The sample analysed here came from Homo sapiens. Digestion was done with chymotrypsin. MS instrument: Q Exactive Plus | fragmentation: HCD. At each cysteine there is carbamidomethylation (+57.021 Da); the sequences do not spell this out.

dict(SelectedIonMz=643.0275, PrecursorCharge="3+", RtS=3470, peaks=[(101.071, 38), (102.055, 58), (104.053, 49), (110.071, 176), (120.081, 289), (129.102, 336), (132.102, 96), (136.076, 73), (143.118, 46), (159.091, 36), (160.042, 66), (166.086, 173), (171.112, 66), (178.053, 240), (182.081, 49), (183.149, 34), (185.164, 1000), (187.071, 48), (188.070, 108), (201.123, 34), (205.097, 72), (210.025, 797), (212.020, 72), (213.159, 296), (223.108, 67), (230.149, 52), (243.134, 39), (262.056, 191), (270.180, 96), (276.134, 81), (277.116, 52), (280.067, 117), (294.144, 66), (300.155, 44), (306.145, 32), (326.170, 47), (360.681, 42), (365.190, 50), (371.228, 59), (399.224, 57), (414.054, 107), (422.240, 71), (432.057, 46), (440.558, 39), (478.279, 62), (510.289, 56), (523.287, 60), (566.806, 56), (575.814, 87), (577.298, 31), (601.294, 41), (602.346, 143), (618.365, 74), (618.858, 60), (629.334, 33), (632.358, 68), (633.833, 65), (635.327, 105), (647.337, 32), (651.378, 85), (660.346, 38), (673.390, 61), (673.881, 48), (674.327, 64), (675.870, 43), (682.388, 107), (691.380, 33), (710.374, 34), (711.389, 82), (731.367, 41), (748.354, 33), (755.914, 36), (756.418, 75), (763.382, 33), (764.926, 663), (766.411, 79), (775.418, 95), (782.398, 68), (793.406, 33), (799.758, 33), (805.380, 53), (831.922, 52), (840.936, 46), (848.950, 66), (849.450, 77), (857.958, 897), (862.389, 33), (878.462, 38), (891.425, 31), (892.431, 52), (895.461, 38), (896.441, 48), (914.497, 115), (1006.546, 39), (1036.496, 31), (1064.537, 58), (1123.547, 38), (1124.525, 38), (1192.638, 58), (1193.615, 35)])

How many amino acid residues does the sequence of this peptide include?
The peptide has 17 residues.

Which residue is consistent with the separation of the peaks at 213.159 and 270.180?
The spacing comes out at 57.021. That corresponds to glycine (G), residue mass 57.021.

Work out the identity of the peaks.
mz,ion
166.086,y1
294.144,y2
422.240,y3
523.287,y4
651.378,y5
602.346,y10(2+)
764.926,y13(2+)
857.958,y15(2+)
914.497,y16(2+)
213.159,b2
270.180,b3
399.224,b4
276.134,y2-H2O
277.116,y2-NH3
755.914,y13-H2O(2+)
756.418,y13-NH3(2+)
848.950,y15-H2O(2+)
849.450,y15-NH3(2+)
185.164,a2
371.228,a4
143.118,internal-IG-CO
171.112,internal-IG
187.071,internal-GE
230.149,internal-KT
300.155,internal-IGE
326.170,internal-PID
101.071,imm Q
102.055,imm E
120.081,imm F

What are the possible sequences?
VIGEPIDERGPIKTKQF [confident]

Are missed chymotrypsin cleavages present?
No site was missed.